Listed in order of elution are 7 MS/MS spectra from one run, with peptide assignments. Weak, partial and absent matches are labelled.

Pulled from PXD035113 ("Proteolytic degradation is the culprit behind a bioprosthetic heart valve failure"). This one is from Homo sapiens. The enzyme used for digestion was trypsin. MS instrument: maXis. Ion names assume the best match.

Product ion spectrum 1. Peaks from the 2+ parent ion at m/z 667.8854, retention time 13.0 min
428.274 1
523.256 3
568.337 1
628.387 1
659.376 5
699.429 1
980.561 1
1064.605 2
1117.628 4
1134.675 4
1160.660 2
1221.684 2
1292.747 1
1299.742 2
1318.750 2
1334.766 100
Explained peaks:
428.27	y3
628.39	y5
699.43	y6
1221.68	y11
523.26	b5
1160.66	b11
980.56	y9-NH3
1117.63	y10-NH3
659.38	precursor-NH3++
1334.77	precursor
First choice: LSHNAIASLRPR
Probability: 90%

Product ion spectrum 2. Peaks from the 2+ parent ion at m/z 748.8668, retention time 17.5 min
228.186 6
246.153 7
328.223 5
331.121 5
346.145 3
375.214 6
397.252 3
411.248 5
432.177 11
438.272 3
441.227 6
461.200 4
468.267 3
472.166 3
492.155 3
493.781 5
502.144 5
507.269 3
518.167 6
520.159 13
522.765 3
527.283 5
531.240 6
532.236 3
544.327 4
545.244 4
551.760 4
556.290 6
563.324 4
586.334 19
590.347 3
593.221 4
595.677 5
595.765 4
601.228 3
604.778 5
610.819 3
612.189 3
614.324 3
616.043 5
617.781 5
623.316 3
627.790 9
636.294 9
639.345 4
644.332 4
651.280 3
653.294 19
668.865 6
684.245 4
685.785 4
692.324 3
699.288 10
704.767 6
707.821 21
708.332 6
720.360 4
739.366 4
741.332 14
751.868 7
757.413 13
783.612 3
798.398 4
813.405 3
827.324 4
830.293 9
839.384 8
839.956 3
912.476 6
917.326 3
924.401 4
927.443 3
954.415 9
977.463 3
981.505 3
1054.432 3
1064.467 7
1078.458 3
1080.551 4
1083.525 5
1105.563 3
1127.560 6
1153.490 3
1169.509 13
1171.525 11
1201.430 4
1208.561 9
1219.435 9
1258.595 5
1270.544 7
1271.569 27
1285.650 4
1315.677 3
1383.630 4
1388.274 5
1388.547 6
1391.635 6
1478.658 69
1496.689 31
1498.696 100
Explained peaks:
246.15	y2
653.29	y5
839.38	y7
954.42	y8
1169.51	y10
1270.54	y11
1383.63	y12
692.32	y12++
328.22	b3
757.41	b7
1064.47	y9-H2O
397.25	b4-H2O
First choice: LLTSQDVSYDEAR
Probability: 90%

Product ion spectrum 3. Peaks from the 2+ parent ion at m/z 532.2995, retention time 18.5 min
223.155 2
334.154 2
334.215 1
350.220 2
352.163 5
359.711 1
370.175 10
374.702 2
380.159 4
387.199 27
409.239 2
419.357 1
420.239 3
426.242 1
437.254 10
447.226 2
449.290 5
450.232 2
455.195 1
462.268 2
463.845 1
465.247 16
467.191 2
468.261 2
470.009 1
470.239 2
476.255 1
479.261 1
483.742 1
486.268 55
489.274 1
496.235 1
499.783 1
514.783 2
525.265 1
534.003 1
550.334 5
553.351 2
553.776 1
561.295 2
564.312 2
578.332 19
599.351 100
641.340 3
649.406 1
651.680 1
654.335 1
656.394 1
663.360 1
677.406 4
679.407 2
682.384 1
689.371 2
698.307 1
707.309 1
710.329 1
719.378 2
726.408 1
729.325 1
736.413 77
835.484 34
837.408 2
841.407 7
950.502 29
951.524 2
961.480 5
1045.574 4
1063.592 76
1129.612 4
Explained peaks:
387.20	y3
486.27	y4
599.35	y5
736.41	y6
835.48	y7
950.50	y8
465.25	b4
578.33	b5
677.41	b6
370.18	y3-NH3
468.26	y4-H2O
719.38	y6-NH3
409.24	y7-H2O++
437.25	a4
550.33	a5
649.41	a6
1063.59	precursor
350.22	int(VHL)
352.16	int(DVH)
449.29	int(VHLV)
First choice: IDVHLVPDR
Probability: 99%

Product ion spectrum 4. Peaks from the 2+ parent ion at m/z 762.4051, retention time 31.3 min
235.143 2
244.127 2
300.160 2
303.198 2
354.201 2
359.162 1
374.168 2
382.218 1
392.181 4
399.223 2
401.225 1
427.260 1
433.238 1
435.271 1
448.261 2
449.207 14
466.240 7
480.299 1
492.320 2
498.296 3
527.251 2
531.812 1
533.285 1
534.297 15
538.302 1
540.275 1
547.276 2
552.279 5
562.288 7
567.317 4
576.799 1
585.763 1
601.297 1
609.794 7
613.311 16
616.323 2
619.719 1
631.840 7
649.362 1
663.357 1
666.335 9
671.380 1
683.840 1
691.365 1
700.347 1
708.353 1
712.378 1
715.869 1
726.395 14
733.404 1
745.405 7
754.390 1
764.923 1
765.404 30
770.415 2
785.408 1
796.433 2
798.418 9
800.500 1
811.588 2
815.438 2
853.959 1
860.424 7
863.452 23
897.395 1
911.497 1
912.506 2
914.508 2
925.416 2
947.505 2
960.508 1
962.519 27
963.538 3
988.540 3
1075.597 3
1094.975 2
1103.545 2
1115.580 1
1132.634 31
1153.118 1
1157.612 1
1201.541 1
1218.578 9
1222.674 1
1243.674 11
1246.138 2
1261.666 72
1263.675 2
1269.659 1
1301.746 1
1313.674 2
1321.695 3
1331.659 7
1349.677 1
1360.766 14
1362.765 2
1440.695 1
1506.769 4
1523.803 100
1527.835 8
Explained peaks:
466.24	y3
613.31	y4
726.40	y5
863.45	y6
962.52	y7
1075.60	y8
538.30	y8++
1132.63	y9
1261.67	y10
392.18	b3
449.21	b4
562.29	b5
798.42	b7
911.50	b8
1349.68	b11
1115.58	y9-NH3
1243.67	y10-H2O
374.17	b3-H2O
1331.66	b11-H2O
666.34	b11-H2O++
235.14	a2
770.42	a7
1321.70	a11
1523.80	precursor
399.22	int(VEGI)
552.28	int(LFYQ)
First choice: YVEGIVHLFYQR
Probability: 99%

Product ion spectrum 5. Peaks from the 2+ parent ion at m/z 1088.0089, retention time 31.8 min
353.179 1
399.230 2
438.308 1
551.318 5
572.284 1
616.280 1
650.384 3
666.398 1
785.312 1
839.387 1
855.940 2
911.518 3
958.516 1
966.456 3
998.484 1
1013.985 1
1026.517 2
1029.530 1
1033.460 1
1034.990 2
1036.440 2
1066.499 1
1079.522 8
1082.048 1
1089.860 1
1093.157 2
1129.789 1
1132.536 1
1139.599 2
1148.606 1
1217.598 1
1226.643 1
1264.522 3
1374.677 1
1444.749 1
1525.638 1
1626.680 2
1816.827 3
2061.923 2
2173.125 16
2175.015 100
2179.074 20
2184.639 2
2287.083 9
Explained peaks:
551.32	y5
650.38	y6
1026.52	y10
1139.60	y11
1226.64	y12
1816.83	y18
2061.92	y20
616.28	b6
1264.52	b12
1525.64	b15
785.31	b8-NH3
2175.02	precursor
First choice: IMNGEADAM[Oxidation]SLDGGFVYIAGK
Probability: 90%

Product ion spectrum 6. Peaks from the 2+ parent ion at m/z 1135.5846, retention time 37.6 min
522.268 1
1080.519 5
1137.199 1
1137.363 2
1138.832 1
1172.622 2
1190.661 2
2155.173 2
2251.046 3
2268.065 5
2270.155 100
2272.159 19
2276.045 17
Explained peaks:
1080.52	y9
2155.17	y19
522.27	b5
1190.66	b11
1172.62	b11-H2O
2270.16	precursor
First choice: DGHVILQLNSIPSSDFLC[Carbamidomethyl]VR
Probability: 60%
Also possible: something unlisted (prob. 40%)

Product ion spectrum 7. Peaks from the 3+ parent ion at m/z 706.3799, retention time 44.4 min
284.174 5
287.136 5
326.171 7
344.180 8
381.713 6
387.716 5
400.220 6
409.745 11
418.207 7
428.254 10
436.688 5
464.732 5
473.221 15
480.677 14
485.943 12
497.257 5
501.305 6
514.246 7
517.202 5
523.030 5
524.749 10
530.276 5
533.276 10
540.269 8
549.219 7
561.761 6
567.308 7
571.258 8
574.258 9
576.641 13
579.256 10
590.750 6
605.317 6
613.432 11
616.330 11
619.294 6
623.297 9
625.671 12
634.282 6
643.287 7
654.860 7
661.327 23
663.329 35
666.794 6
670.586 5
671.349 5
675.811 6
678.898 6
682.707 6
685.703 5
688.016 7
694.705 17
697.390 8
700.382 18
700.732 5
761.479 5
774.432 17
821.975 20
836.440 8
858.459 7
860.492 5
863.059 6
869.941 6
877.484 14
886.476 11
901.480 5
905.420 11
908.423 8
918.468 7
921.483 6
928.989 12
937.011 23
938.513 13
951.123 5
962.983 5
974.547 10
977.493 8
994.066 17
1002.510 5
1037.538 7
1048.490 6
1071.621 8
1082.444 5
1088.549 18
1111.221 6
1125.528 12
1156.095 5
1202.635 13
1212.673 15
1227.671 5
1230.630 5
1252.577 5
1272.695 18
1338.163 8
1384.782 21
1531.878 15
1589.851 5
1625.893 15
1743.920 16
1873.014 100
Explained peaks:
284.17	y2
661.33	y5
387.72	y6++
974.55	y8
1272.70	y11
821.98	y14++
886.48	y15++
1873.01	y16
937.01	y16++
1230.63	b11
1625.89	y14-NH3
877.48	y15-H2O++
977.49	b17-NH3++
700.38	precursor-H2O+++
326.17	int(LTE-H2O)
344.18	int(LTE)
428.25	int(LNSI)
First choice: MLTELEKALNSIIDVYHK
Probability: 99%